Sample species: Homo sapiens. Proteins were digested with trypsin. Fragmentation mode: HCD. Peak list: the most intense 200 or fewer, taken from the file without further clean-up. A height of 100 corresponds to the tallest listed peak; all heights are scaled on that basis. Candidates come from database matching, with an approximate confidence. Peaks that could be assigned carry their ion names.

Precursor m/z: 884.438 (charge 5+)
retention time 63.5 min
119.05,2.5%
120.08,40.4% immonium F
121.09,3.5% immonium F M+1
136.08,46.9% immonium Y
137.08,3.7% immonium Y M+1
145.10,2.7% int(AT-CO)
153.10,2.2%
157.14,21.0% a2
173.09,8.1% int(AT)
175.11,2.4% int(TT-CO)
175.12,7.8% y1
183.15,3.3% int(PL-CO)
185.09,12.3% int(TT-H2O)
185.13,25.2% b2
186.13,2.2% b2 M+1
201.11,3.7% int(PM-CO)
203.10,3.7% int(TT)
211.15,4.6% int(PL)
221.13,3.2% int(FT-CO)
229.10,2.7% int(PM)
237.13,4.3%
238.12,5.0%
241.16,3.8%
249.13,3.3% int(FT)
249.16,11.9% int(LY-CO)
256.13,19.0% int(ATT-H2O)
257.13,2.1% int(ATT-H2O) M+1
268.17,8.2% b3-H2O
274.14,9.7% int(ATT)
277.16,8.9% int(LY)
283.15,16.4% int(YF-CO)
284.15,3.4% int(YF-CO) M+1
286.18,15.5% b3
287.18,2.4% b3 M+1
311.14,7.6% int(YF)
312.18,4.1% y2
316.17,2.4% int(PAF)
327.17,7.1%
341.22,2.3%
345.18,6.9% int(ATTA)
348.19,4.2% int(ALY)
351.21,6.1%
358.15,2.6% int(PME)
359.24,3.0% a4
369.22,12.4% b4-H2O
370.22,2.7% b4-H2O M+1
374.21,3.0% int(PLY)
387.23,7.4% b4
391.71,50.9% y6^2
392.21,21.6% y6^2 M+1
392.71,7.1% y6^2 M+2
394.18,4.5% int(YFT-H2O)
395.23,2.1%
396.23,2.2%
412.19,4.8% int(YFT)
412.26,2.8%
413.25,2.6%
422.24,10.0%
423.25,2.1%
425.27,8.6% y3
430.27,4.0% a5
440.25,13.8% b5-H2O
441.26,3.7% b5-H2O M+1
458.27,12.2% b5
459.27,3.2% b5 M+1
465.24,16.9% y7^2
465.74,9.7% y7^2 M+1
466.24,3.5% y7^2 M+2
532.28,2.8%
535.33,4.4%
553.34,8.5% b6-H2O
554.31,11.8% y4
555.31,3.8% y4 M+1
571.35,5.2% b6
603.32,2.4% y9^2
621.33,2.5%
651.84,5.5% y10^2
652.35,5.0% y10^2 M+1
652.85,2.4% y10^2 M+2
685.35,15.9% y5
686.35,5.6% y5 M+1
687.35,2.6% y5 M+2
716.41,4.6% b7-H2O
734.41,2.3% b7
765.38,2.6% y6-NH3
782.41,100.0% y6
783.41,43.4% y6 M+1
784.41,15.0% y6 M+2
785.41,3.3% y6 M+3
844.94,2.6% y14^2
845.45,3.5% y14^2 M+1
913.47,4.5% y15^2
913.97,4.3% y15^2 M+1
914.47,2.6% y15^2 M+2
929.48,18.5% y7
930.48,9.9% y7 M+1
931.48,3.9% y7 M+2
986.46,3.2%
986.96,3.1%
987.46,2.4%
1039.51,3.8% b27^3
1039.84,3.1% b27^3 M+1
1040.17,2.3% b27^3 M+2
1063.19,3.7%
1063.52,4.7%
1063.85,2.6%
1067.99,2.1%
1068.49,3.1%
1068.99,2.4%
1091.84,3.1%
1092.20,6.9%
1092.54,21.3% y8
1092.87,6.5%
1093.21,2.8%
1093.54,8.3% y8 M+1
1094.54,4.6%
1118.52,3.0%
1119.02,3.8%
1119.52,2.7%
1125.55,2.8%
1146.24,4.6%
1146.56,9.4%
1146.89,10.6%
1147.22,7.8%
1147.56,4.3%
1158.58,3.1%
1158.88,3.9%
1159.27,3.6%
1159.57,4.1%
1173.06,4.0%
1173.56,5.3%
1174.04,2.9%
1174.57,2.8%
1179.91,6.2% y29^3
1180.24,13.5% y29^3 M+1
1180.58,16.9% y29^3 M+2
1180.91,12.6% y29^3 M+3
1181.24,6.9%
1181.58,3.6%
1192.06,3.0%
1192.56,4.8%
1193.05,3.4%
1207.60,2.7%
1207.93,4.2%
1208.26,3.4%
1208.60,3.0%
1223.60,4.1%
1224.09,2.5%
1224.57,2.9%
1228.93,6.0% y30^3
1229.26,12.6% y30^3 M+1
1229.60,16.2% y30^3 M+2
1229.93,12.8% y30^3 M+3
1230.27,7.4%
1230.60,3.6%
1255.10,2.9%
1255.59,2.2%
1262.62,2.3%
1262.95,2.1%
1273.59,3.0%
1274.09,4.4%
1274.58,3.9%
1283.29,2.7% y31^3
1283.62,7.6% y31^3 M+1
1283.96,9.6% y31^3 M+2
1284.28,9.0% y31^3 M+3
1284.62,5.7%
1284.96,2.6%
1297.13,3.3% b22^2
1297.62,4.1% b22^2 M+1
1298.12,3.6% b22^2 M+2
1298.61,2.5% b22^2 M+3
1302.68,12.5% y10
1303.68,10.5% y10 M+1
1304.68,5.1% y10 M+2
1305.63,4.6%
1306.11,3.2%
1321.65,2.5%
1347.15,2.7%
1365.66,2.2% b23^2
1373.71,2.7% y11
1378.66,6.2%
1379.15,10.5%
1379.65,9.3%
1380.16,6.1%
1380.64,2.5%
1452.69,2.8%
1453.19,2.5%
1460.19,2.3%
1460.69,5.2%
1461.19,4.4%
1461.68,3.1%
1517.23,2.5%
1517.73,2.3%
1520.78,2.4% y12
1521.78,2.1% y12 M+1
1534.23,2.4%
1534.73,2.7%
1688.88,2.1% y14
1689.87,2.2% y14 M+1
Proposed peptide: LATTALYFTYSALEEEM[+15.9949]ERNKDHPAFAPLYFPMELHR, 99%
Modifications: oxidation on M17; Intensity explained: 74%; Bond coverage: 21 of 36; From protein: Heme oxygenase 2 (HMOX2, P30519); Species: Homo sapiens